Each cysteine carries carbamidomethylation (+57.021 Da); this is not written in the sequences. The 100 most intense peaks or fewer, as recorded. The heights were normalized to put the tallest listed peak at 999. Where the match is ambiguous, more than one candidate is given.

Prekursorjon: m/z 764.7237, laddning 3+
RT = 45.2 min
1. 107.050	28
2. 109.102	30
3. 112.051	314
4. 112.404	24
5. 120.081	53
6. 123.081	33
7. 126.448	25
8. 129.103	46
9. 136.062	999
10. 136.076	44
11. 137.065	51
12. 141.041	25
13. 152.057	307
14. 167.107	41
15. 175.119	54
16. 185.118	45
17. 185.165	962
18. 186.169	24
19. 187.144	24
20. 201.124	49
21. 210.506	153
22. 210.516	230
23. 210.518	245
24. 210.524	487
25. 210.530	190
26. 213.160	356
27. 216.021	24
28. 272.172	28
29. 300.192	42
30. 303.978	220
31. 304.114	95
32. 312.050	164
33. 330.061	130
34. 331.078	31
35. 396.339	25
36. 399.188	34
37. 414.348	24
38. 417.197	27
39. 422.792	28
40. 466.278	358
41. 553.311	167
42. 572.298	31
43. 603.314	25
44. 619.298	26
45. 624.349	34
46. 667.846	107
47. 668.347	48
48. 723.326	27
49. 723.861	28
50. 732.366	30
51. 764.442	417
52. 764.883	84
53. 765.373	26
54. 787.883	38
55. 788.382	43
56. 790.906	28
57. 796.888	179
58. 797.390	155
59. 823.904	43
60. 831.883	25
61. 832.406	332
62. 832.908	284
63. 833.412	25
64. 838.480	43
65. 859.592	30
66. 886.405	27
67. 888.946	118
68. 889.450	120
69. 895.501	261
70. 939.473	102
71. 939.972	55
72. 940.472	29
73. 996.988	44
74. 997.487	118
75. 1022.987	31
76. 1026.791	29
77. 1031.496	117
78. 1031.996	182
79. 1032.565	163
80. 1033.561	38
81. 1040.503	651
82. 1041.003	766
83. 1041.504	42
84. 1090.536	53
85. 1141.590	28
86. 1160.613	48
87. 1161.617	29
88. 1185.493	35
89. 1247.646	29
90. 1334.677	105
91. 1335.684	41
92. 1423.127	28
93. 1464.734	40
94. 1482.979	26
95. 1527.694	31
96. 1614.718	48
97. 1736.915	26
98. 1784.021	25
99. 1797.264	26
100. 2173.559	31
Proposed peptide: LVSDTLAEESSQHGTLASPPPR
ID confidence: very strong
Error: +4.3 ppm
Backbone bonds with an ion: 19 of 21
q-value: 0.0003
Precursor neutral mass: 2291.149 Da
Fragment matches: 175.119: y(1); 185.118: y(3)++; 185.165: a(2); 186.169: a(2) 13C; 213.160: b(2); 272.172: y(2); 300.192: b(3); 304.114: int(SDT); 417.197: int(SDTL); 466.278: y(4); 553.311: y(5); 572.298: y(11)-NH3++; 624.349: y(6); 667.846: y(13)++; 668.347: y(13)++ 13C; 723.861: y(14)-NH3++; 732.366: y(14)++; 787.883: y(15)-H2O++; 788.382: y(15)-NH3++; 796.888: y(15)++; 797.390: y(15)++ 13C; 832.406: y(16)++; 832.908: y(16)++ 13C; 833.412: y(16)++ 13C2; 838.480: y(8); 888.946: y(17)++; 889.450: y(17)++ 13C; 895.501: y(9); 939.473: y(18)++; 939.972: y(18)++ 13C; 940.472: y(18)++ 13C2; 996.988: y(19)++; 1031.496: y(20)-H2O++; 1031.996: y(20)-NH3++; 1032.565: y(10); 1033.561: y(10) 13C; 1040.503: y(20)++; 1041.003: y(20)++ 13C; 1041.504: y(20)++ 13C2; 1160.613: y(11); 1161.617: y(11) 13C; 1247.646: y(12); 1334.677: y(13); 1335.684: y(13) 13C

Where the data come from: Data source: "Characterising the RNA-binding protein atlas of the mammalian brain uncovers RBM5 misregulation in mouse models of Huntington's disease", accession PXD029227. Organism: Mus musculus. The protease used was trypsin. MS/MS fragmentation: HCD.